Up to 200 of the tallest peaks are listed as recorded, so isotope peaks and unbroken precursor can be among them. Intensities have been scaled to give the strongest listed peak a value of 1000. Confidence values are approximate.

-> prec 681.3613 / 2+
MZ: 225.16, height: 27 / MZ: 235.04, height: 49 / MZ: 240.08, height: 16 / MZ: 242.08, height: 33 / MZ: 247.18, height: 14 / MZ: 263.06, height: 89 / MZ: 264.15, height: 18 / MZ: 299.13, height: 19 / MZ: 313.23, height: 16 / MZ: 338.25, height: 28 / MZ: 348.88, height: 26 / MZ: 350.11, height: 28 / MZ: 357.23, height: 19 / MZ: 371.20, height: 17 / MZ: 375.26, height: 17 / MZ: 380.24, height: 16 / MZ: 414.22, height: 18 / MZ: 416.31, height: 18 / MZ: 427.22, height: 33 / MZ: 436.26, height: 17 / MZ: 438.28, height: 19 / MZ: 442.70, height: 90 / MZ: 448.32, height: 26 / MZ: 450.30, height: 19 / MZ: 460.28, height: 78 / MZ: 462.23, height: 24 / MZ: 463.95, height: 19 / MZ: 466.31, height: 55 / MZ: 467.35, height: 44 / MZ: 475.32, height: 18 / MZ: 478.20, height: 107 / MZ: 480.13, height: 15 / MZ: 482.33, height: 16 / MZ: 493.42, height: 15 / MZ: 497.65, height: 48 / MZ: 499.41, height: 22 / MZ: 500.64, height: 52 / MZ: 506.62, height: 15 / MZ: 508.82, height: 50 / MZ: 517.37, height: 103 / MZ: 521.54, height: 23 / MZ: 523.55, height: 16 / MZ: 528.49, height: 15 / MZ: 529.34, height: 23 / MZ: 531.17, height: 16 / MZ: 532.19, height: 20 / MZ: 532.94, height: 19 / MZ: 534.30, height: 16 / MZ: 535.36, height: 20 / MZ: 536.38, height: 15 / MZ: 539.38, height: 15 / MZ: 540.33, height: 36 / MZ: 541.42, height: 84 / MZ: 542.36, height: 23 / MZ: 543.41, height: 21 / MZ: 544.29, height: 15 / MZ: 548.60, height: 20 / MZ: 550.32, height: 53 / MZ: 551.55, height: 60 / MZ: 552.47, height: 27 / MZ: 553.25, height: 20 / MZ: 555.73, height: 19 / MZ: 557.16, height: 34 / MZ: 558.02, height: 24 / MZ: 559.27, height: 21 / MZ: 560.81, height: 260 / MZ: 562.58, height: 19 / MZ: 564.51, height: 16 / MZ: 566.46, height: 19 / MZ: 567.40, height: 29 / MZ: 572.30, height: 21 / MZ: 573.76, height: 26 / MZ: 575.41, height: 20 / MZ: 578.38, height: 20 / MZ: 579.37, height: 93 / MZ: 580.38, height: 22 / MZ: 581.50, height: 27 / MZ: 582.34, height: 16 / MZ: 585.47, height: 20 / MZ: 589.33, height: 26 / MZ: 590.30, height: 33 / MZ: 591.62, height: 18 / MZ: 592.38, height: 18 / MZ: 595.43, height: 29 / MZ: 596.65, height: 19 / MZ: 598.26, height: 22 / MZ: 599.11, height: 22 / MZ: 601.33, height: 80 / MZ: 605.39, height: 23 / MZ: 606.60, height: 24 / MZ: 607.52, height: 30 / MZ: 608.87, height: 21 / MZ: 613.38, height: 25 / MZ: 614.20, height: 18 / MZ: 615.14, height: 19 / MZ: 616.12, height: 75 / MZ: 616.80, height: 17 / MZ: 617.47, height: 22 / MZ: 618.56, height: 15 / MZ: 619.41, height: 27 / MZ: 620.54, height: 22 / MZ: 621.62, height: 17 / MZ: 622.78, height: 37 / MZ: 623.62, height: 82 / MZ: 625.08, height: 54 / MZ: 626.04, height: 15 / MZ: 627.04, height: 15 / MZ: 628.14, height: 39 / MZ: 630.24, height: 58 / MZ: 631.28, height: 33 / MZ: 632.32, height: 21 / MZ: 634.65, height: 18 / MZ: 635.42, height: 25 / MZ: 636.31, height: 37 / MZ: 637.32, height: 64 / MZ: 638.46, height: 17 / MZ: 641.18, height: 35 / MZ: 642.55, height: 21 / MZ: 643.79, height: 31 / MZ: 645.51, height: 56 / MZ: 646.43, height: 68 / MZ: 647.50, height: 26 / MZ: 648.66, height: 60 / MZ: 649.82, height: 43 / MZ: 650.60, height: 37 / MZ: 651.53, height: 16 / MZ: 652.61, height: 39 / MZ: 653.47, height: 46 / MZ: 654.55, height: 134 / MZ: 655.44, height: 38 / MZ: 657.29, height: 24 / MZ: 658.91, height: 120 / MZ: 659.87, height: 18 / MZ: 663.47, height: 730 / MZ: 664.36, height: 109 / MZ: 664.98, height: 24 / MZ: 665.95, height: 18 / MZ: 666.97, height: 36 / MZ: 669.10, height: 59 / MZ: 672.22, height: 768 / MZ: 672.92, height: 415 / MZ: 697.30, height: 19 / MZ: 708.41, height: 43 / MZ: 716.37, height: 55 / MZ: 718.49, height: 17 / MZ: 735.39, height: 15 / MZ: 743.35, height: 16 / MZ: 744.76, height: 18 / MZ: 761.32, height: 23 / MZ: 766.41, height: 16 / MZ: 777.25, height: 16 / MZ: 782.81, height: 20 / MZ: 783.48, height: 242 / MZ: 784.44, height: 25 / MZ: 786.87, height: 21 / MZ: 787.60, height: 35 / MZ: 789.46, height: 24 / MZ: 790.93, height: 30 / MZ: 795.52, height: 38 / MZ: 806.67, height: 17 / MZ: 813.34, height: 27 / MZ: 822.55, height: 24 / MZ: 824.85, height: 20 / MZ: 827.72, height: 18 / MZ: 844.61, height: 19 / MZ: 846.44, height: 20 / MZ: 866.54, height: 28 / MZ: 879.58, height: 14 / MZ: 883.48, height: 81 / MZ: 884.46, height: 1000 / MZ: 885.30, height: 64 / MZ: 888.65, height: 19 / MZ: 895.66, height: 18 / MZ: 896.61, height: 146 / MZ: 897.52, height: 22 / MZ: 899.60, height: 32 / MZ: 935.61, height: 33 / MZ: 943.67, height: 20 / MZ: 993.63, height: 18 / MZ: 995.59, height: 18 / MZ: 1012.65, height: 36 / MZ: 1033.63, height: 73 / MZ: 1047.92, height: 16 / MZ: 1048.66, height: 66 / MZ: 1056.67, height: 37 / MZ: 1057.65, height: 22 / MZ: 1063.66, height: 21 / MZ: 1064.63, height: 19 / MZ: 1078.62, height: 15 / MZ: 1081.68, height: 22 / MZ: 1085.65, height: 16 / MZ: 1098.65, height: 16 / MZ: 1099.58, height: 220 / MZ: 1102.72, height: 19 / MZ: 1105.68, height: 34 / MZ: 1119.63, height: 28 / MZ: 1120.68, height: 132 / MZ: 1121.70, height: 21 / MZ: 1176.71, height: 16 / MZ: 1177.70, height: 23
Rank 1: LQSHIENLQNR(+10.01) (confident)
PTMs: a heavy SILAC label on R11 | Calculated mass: 1360.7087 Da | Error: -0.5 ppm | Intensity explained: 24% | Backbone bonds with an ion: 9 of 10 | From protein: Uncharacterized protein (NWMN_1730, A0A0H3K972) | Order not shown by the fragments: L1-Q2
Interpreted peaks: 225.16 (b(2)-NH3) | 427.22 (y(3)) | 448.32 (b(4)-H2O) | 466.31 (b(4)) | 517.37 (y(8)++) | 540.33 (y(4)) | 560.81 (y(9)++) | 579.37 (b(5)) | 580.38 (b(5) M+1) | 654.55 (y(5)) | 655.44 (y(5) M+1) | 672.22 (prec-H2O++) | 708.41 (b(6)) | 783.48 (y(6)) | 784.44 (y(6) M+1) | 822.55 (b(7)) | 896.61 (y(7)) | 897.52 (y(7) M+1) | 935.61 (b(8)) | 1033.63 (y(8)) | 1063.66 (b(9)) | 1120.68 (y(9)) | 1121.70 (y(9) M+1) | 1177.70 (b(10))

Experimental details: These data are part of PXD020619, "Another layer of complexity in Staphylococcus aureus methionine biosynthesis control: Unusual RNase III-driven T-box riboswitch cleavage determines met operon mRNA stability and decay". The biological source of the sample is Staphylococcus aureus subsp. aureus str. Newman. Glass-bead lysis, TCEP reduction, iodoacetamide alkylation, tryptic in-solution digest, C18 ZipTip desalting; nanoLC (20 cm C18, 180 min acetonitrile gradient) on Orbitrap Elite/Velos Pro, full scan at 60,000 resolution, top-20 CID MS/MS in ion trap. Protein digestion was performed with trypsin. Frag. method: CID. Expect fragment mass errors of up to 0.5 m/z.